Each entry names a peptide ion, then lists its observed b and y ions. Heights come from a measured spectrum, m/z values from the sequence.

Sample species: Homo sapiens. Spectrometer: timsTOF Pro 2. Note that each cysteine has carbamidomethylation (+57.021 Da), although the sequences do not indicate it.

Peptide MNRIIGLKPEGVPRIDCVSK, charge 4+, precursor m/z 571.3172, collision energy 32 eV
234.145:0.180 y2
343.194:0.206 b6(2+)
402.192:0.154 b3
463.784:0.220 b8(2+)
487.758:0.260 y8(2+)
493.244:0.150 y4
512.310:0.210 b9(2+)
515.276:0.206 b4
565.803:0.254 y10(2+)
576.832:0.182 b10(2+)
605.342:0.054 b11(2+)
608.271:0.160 y5
628.360:0.272 b5
630.324:0.212 y11(2+)
678.851:1.000 y12(2+)
685.381:0.515 b6
703.403:0.154 b13(2+)
721.355:0.257 y6
742.898:0.319 y13(2+)
781.453:0.162 b14(2+)
798.465:0.291 b7
799.440:0.156 y14(2+)
827.951:0.216 y15(2+)
884.493:0.094 y16(2+)
926.560:0.405 b8
974.509:0.148 y8
975.524:0.038 b17(2+)
1025.058:0.240 b18(2+)
1130.599:0.236 y10
1259.641:0.098 y11

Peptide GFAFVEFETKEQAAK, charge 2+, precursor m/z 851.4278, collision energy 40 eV
276.134:0.936 b3
289.187:0.508 y3
417.246:0.807 y4
423.203:1.000 b4
522.271:0.564 b5
651.314:0.823 b6
775.431:0.766 y7
904.473:0.798 y8
1028.472:0.395 b9
1051.542:0.419 y9
1180.584:0.355 y10
1279.653:0.331 y11
1285.610:0.548 b11
1426.721:0.387 y12
1484.706:0.258 b13
1555.743:0.484 b14

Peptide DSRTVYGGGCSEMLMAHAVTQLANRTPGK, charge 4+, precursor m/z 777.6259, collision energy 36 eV
280.145:0.399 b5(2+)
301.187:0.484 y3
428.754:0.643 y8(2+)
447.209:0.587 b9(2+)
527.225:0.375 b10(2+)
558.336:0.502 y5
559.283:0.896 b5
628.359:0.540 y12(2+)
635.262:0.920 b12(2+)
672.379:0.286 y6
696.889:1.000 y13(2+)
700.782:0.286 b13(2+)
722.347:0.573 b6
732.408:0.451 y14(2+)
743.416:0.390 y7
757.324:0.390 b14(2+)
779.368:0.164 b7
797.928:0.352 y15(2+)
822.844:0.507 b15(2+)
836.390:0.484 b8
854.470:0.540 y16(2+)
856.500:0.460 y8
893.411:0.737 b9
919.990:0.845 y17(2+)
926.892:0.427 b17(2+)
962.411:0.474 b18(2+)
984.511:0.286 y18(2+)
984.559:0.160 y9
1011.945:0.498 b19(2+)
1028.027:0.301 y19(2+)
1053.442:0.437 b10
1062.469:0.207 b20(2+)
1108.043:0.319 y20(2+)
1126.498:0.329 b21(2+)
1140.474:0.188 b11
1183.040:0.493 b22(2+)
1184.675:0.469 y11
1193.575:0.329 y23(2+)
1255.712:0.193 y12
1269.516:0.216 b12
1400.557:0.418 b13
1513.641:0.338 b14

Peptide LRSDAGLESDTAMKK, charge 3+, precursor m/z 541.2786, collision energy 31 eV
275.208:0.193 y2
347.184:0.164 y6(2+)
390.700:0.240 y7(2+)
406.248:0.198 y3
472.251:0.158 b4
477.285:0.166 y4
540.274:0.179 y10(2+)
543.289:0.305 b5
575.792:0.275 y11(2+)
578.333:0.168 y5
600.310:1.000 b6
674.314:0.126 b13(2+)
693.360:0.449 y6
713.394:0.229 b7
780.392:0.540 y7
842.437:0.349 b8
909.435:0.254 y8
929.469:0.139 b9
1044.496:0.122 b10

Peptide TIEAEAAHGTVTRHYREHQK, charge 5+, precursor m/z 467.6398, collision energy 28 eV
215.139:0.193 b2
275.171:0.174 y2
412.230:0.158 y3
499.252:0.143 y7(2+)
541.273:0.237 y4
544.261:0.092 b5
577.302:0.319 y8(2+)
591.293:0.206 b12(2+)
627.826:0.326 y9(2+)
669.344:0.187 b13(2+)
677.360:0.153 y10(2+)
697.374:0.122 y5
727.884:0.239 y11(2+)
756.395:1.000 y12(2+)
823.394:0.240 b8
824.924:0.296 y13(2+)
860.437:0.124 y6
860.443:0.303 y14(2+)
895.961:0.239 y15(2+)
960.483:0.198 y16(2+)
981.464:0.141 b10
997.496:0.029 y7

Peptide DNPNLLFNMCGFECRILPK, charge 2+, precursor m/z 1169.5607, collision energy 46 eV
244.166:1.000 y2
554.257:0.527 b5
626.435:0.409 y5
667.341:0.599 b6
786.465:0.740 y6
928.452:0.756 b8
1524.712:0.527 y12
1671.780:0.165 y13

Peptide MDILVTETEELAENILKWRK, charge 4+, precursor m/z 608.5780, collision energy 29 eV
247.075:0.467 b2
360.159:0.617 b3
473.243:0.521 b4
543.825:0.329 y8(2+)
572.311:0.311 b5
579.343:0.623 y9(2+)
617.388:0.341 y4
635.885:0.833 y10(2+)
673.359:0.401 b6
700.406:0.743 y11(2+)
730.472:0.407 y5
764.928:1.000 y12(2+)
802.401:0.515 b7
815.452:0.449 y13(2+)
843.556:0.557 y6
879.973:0.539 y14(2+)
903.449:0.599 b8
930.497:0.605 y15(2+)
980.031:0.365 y16(2+)
1157.679:0.186 y9
1161.534:0.551 b10
1270.763:0.281 y10

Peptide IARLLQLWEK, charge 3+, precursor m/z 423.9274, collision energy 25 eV
276.155:0.607 y2
341.230:0.696 b3
454.314:0.560 b4
462.235:0.471 y3
543.327:0.586 y8(2+)
567.398:0.702 b5
575.319:0.309 y4
578.846:0.712 y9(2+)
695.456:1.000 b6
703.377:0.623 y5
929.545:0.298 y7

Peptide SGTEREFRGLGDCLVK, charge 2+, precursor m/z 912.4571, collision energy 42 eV
519.296:1.000 y4
660.295:0.901 b6
804.428:0.382 y7
861.450:0.344 y8
1305.618:0.542 b12
1679.853:0.076 y14

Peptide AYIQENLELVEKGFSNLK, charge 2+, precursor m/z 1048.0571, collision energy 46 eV
374.240:1.000 y3
461.272:0.925 y4
605.293:0.755 b5
665.362:0.904 y6
832.420:0.745 b7
922.499:0.596 y8
1021.568:0.936 y9
1134.652:0.979 y10
1173.615:0.511 b10